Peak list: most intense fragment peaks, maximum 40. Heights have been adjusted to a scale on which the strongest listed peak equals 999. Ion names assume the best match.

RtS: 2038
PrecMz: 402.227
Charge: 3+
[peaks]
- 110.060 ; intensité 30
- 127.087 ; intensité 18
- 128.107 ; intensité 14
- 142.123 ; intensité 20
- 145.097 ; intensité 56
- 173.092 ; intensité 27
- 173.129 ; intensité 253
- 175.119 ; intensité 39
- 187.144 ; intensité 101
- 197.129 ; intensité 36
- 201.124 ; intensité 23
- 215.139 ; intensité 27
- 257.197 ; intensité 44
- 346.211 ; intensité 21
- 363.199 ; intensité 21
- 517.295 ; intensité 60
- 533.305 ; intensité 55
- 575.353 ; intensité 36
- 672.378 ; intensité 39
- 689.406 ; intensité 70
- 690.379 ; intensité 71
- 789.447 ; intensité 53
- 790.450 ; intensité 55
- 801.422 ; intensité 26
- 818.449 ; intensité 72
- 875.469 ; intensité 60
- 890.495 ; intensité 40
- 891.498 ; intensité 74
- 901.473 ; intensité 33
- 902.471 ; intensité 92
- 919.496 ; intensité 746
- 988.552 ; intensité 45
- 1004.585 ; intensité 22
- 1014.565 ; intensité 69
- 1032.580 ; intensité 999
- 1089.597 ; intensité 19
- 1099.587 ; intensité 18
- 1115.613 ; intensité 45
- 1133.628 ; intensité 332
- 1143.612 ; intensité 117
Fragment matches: y1 +R = 175.119 | y3 +TS = 363.199 | y5 +GI = 533.305 | y6 +R = 689.406 | y7 +E = 818.449 | y8 +T = 919.496 | y9 +I = 1032.580 | y10 +T = 1133.628 | b2 +AT = 173.092 | y7-NH3 = 801.422 | y8-NH3 = 902.471 | y9-H2O = 1014.565 | y10-H2O = 1115.613 | a2 = 145.097 | internal TI-CO = 187.144 | internal TI-H2O = 197.129 | internal TI = 215.139
Ranking:
* ATITERGITSR (99%)
Chemical formula: C49H89N17O18; Theoretical neutral mass: 1203.6571 Da; Bond coverage: 8 of 10; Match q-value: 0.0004; From protein: ER membrane protein complex subunit 1 (EMC1, Q8N766); Species: Homo sapiens; Observed mass: 1203.659 Da; Order not fixed by the main ion series: G7-I8, T9-S10
Likely interfering peptide: TVITVDTKAAGK (3+, m/z 401.90): b2 = 201.124 | y4 = 346.211 | y6 = 575.353 | y7 = 690.379 | y8 = 789.447 | y9 = 890.495

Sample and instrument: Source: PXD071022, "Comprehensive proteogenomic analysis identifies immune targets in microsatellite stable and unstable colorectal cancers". The sample was obtained from Homo sapiens. The sample: material: primary tumor tissue (colon); clinical group: colorectal adenocarcinoma; extract: HLA class I peptides (W6/32 immunoprecipitation). No protease digestion was performed before the peptides were measured. The spectra were recorded on Orbitrap Ascend.